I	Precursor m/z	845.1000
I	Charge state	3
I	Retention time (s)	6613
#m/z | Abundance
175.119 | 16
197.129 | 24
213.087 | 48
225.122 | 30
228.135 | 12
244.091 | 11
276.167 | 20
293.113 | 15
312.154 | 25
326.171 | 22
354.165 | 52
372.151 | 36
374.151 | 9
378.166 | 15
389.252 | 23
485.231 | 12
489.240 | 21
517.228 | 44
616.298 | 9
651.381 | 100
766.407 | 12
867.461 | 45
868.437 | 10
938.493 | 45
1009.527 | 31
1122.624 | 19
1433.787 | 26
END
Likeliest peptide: (pyro)-QLEYVNEQLPDVLAATDYVITR
ID confidence: 99%
PTMs: cyclisation to pyroglutamate on the N-terminus; Calculated mass: 2532.2748 Da; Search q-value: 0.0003; Protein: UDP-N-acetylglucosamine--N-acetylmuramyl-(pentapeptide) pyrophosphoryl-undecaprenol N-acetylglucosamine transferase (murG, A0A0B6AZZ7); Position in protein: 240-261; Taxon: Priestia megaterium; Order not fixed by the main ion series: Q1-L2, N6-V12, Y18-V19
Identified fragments: y1 +R (175.119), y2 +T (276.167), y3 +I (389.252), y5 +YV (651.381), y6 +D (766.407), y7 +T (867.461), y8 +A (938.493), y9 +A (1009.527), y10 +L (1122.624), b2 +(pyro)-QL (225.122), b3 +E (354.165), b4 +Y (517.228), b5 +V (616.298), a2 (197.129), a3 (326.171), PD internal (213.087), NE internal (244.091), EY internal (293.113), PDV internal (312.154), NEQ internal (372.151), DYV internal (378.166), NEQL internal (485.231)

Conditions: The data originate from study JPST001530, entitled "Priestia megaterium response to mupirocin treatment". Species sampled: Priestia megaterium NBRC 15308 = ATCC 14581. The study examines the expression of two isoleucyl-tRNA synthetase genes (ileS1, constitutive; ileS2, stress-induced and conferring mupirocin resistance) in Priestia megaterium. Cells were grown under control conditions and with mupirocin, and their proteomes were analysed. For digestion, trypsin was used. Spectra were acquired on Q Exactive.